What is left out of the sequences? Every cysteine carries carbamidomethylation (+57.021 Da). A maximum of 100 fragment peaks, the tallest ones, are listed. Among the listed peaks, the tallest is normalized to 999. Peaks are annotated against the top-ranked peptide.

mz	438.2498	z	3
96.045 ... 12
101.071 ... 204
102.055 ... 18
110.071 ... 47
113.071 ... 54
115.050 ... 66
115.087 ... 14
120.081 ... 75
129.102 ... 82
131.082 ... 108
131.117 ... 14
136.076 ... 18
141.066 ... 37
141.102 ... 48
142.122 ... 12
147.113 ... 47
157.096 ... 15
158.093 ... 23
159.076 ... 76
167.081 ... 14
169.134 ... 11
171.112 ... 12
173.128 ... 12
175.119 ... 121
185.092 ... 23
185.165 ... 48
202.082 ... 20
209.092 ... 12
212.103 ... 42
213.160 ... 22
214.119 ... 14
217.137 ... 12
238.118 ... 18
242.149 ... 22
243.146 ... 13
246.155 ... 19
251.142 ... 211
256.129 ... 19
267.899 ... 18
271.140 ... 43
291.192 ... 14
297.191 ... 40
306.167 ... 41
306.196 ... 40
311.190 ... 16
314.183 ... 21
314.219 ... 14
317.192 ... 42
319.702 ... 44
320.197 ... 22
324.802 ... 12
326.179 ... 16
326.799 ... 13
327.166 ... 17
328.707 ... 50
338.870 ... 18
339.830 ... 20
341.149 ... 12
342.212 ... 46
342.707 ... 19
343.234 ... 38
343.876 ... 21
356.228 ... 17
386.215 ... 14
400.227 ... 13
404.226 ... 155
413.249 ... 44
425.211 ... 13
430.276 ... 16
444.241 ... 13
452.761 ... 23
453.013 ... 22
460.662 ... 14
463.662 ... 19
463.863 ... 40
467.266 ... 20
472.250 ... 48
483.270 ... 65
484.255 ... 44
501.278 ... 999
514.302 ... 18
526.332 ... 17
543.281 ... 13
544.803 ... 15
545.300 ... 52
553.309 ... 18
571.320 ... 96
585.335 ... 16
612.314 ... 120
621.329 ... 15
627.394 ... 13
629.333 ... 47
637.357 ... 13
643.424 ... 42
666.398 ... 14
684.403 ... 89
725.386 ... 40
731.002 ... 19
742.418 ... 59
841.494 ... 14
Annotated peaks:
175.119 y1 +R
246.155 y2 +A
317.192 y3 +A
404.226 y4 +S
501.278 y5 +P
251.142 y5²⁺
629.333 y6 +Q
742.418 y7 +L
841.494 y8 +V
159.076 b2 +GT
472.250 b4 +AK(gg)
571.320 b5 +V
684.403 b6 +L
342.707 b6²⁺
158.093 y1-NH3
386.215 y4-H2O
483.270 y5-H2O
484.255 y5-NH3
612.314 y6-NH3
306.167 y6-H2O²⁺
725.386 y7-NH3
141.066 b2-H2O
212.103 b3-H2O
553.309 b5-H2O
666.398 b6-H2O
131.082 a2
157.096 int(PS-CO)
167.081 int(PS-H2O)
185.092 int(PS)
185.165 int(VL-CO)
213.160 int(VL)
238.118 int(PSA-H2O)
242.149 int(LQ)
256.129 int(PSA)
314.183 int(AK(gg))
314.219 int(K(gg)V-CO)
327.166 int(PSAA)
342.212 int(K(gg)V)
413.249 int(AK(gg)V)
514.302 int(TAK(gg)V)
526.332 int(AK(gg)VL)
101.071 imm Q
Sequences that fit:
1. GTAK(gg)VLQPSAAR (confidence 0.99)
Molecular formula: C55H97N19O18; Theoretical neutral mass: 1311.7259 Da; Mass error: +1.3 ppm; Matched intensity: 68%; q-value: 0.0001; Protein match: Major vault protein (Mvp, Q9EQK5); Residues: 441-452; Organism: Mus musculus; Precursor neutral mass: 1311.728 Da; Residues the ladder does not order: G1-T2, A3-K4

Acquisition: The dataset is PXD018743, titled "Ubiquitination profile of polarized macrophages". This sample is of Mus musculus origin. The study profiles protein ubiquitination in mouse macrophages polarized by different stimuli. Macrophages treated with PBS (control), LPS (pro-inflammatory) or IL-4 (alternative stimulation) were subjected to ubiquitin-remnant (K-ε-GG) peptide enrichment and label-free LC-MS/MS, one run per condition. Conditions of this sample: material: macrophages; treatment: interleukin-4; extract: K-ε-GG ubiquitin remnant peptide enrichment. Enzyme: trypsin. Acquisition details: instrument Q Exactive, fragmentation HCD.